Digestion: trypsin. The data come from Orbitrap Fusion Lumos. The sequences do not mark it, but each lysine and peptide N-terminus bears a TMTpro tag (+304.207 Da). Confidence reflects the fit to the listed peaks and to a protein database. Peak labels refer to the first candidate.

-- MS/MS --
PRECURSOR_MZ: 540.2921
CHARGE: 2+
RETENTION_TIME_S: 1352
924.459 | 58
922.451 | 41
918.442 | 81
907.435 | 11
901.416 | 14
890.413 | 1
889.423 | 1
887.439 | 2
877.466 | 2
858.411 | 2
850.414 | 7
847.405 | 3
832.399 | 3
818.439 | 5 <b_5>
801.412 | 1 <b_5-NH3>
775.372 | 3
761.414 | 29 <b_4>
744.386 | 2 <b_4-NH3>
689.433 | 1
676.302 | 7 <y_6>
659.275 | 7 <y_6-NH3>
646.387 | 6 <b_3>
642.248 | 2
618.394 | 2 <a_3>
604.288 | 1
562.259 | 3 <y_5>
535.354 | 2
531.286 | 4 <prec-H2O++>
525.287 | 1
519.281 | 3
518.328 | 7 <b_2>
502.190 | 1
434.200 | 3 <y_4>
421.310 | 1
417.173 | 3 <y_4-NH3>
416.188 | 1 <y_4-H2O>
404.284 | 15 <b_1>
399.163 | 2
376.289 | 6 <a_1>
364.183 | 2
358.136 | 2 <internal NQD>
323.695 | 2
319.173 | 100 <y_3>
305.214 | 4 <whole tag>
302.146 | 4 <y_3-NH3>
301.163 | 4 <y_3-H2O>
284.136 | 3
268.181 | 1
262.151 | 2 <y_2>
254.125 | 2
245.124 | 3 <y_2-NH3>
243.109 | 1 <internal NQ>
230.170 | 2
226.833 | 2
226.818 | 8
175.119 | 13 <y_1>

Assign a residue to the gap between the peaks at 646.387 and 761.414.
A residue mass of 115.027, that of aspartate (D), matches the observed gap of 115.027.

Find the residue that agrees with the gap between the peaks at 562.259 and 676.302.
The residue matching the gap of 114.043 is asparagine (N), residue mass 114.043.

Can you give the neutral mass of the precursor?
1078.570 Da = 2 × (m/z − 1.00728).

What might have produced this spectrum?
VNQDGSR
Estimated confidence: 99%
Close rivals: nothing close